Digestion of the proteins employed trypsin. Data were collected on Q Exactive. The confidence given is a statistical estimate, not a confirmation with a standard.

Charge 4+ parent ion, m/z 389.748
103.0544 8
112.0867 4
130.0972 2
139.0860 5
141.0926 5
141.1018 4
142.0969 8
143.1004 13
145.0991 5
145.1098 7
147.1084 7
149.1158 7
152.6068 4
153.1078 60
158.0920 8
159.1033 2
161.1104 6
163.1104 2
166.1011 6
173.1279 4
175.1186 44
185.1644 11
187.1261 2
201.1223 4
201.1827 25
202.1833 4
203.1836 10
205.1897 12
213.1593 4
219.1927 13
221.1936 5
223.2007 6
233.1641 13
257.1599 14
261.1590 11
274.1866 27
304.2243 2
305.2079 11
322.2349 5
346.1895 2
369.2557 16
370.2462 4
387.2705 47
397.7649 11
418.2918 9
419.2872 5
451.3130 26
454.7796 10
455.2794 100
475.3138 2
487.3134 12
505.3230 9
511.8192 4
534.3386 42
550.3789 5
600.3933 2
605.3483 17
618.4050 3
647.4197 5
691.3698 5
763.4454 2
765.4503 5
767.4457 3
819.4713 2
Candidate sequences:
1. (+304.21)-K(+304.21)GDIFLVR: 99%
Molecular formula: C58[13C]14H122N18[15N]2O17
Bonds covered: 7 of 7
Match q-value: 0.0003
Peaks accounted for:
103.0544 8 n/a
112.0867 4 R-NH3 immonium
130.0972 2 n/a
139.0860 5 n/a
141.0926 5 n/a
141.1018 4 n/a
142.0969 8 n/a
143.1004 13 n/a
145.0991 5 n/a
145.1098 7 n/a
147.1084 7 n/a
149.1158 7 n/a
152.6068 4 n/a
153.1078 60 n/a
158.0920 8 y1-NH3
159.1033 2 n/a
161.1104 6 n/a
163.1104 2 n/a
166.1011 6 n/a
173.1279 4 n/a
175.1186 44 y1
185.1644 11 internal LV-CO
187.1261 2 n/a
201.1223 4 n/a
201.1827 25 n/a
202.1833 4 n/a
203.1836 10 n/a
205.1897 12 n/a
213.1593 4 internal LV
219.1927 13 n/a
221.1936 5 n/a
223.2007 6 n/a
233.1641 13 internal IF-CO
257.1599 14 y2-NH3
261.1590 11 internal IF
274.1866 27 y2
304.2243 2 n/a
305.2079 11 n/a
322.2349 5 n/a
346.1895 2 n/a
369.2557 16 b1^2
370.2462 4 y3-NH3
387.2705 47 y3
397.7649 11 b2^2
418.2918 9 n/a
419.2872 5 n/a
451.3130 26 n/a
454.7796 10 n/a
455.2794 100 b3^2
475.3138 2 n/a
487.3134 12 n/a
505.3230 9 n/a
511.8192 4 b4^2
534.3386 42 y4
550.3789 5 n/a
600.3933 2 n/a
605.3483 17 n/a
618.4050 3 n/a
647.4197 5 y5
691.3698 5 n/a
763.4454 2 n/a
765.4503 5 n/a
767.4457 3 n/a
819.4713 2 y7